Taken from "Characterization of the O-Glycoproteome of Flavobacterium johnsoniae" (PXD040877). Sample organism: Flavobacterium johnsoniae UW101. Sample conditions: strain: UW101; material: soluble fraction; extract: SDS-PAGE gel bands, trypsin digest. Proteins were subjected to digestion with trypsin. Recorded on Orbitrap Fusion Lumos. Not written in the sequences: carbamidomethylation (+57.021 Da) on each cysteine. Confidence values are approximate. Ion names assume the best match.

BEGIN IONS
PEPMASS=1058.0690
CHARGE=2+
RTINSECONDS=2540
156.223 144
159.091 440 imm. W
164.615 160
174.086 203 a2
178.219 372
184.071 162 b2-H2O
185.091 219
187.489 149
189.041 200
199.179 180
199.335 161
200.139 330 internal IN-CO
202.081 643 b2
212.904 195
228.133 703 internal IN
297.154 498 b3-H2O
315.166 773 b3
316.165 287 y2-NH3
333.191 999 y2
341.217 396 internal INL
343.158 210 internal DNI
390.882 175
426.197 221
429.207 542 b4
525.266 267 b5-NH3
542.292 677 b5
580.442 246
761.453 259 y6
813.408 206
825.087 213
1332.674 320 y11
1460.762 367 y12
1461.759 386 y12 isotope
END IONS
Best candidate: NSINLIKDNIDNLTTLWK (probable)
Mods: none; Formula: C94H155N25O30; Precursor mass error: -6.5 ppm; Explained intensity: 75%; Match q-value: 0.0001; Species: Flavobacterium johnsoniae; Measured neutral mass: 2114.123 Da; Residues whose order the peaks leave open: N1-S2, D8-N12, L13-L16, W17-K18